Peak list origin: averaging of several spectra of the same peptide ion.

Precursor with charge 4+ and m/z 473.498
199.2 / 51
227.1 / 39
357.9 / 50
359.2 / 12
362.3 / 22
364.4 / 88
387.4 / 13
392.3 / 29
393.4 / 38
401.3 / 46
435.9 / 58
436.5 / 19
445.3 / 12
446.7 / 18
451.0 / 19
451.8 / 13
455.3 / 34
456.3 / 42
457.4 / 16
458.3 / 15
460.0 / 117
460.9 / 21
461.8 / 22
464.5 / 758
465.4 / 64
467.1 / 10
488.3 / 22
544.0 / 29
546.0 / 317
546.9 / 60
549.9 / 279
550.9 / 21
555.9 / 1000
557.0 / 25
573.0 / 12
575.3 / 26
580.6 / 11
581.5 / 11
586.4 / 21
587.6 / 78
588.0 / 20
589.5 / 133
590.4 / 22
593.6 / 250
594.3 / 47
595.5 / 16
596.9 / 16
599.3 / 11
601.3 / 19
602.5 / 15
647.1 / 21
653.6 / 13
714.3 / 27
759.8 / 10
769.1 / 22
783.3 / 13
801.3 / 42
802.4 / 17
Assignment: LIKEDDSYGFHLNAIR (confident, 99%)
Modifications: none; Protein: Na(+)/H(+) exchange regulatory cofactor NHE-RF3 (Pdzk1, Q9JJ40); Order not shown by the fragments: E4-D6, G9-H11, L12-R16
Annotation: 555.9 -> y14+++, 464.5 -> y8++, 546.0 -> y9++, 549.9 -> y14-H2O+++ or y14-NH3+++, 593.6 -> y15+++, 589.5 -> y10++, 364.4 -> y9+++, 199.2 -> a2+, 801.3 -> b7+, 227.1 -> b2+, 714.3 -> b6+, 769.1 -> y13++, 586.4 -> y5+, 802.4 -> b7+ isotope

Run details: Origin (species): Rattus norvegicus. Note that fragmentation was by CID. Fragments were measured at unit resolution, so match them within 0.5 m/z.